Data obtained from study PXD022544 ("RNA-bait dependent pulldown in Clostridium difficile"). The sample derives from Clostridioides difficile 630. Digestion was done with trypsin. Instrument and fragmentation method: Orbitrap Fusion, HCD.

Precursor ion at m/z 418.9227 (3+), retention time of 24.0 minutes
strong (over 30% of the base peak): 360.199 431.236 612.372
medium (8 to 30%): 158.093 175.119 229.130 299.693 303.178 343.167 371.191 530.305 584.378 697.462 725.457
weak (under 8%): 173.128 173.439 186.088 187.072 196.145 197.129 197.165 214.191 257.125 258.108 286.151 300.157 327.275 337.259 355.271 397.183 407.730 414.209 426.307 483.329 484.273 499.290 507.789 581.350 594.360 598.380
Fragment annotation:
- 175.119: y1
- 303.178: y3
- 360.199: y4
- 431.236: y5
- 530.305: y6
- 355.271: b3
- 426.307: b4
- 483.329: b5
- 612.372: b6
- 725.457: b7
- 158.093: y1-NH3
- 229.130: y2-NH3
- 286.151: y3-NH3
- 414.209: y5-NH3
- 337.259: b3-H2O
- 594.360: b6-H2O
- 214.191: a2
- 327.275: a3
- 584.378: a6
- 697.462: a7
- 186.088: internal AGG
- 187.072: internal GE
- 257.125: internal AGGA
- 258.108: internal AGE
- 300.157: internal GEL
- 371.191: internal IAGE
Best hit: KIIAGELVAGGAR
Conf.: 99%
PTMs: none
Elemental formula: C55H99N17O16
Explained intensity: 82%
Cleavages seen: 9 of 12
Organism: Clostridioides difficile
Measured neutral mass: 1253.746 Da
Order taken from the database: K1-I3, G11-A12